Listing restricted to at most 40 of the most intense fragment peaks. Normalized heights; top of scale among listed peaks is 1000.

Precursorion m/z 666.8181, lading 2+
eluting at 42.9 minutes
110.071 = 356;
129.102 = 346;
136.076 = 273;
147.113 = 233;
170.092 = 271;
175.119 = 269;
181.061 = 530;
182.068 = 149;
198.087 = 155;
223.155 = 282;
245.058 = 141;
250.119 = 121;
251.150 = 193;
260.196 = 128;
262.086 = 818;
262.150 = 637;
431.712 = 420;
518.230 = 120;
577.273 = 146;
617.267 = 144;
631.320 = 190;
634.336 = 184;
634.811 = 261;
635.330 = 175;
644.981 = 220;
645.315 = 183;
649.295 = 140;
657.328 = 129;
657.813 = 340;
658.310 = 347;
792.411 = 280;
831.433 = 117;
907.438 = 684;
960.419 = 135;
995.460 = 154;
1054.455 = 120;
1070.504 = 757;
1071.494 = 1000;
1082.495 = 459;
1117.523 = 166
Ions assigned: 175.119 (y1); 262.150 (y2); 431.712 (y6++); 577.273 (y4); 657.813 (precursor-H2O++); 658.310 (precursor-NH3++); 960.419 (y7-NH3); 1054.455 (b9-NH3); 1071.494 (b9)
Leading candidate: GANLDREWESR
Posterior probability: 0.90
Modifications: none
Chemical formula: C55H85N19O20
Intensity explained: 29%
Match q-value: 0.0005
Order not shown by the fragments: G1-D5, R6-E7, W8-E9

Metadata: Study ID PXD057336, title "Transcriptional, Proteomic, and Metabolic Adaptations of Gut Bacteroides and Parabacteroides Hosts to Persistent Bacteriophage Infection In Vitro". Peptides were generated by digestion with trypsin. The instrument was Orbitrap Exploris 480, and the fragmentation method was HCD.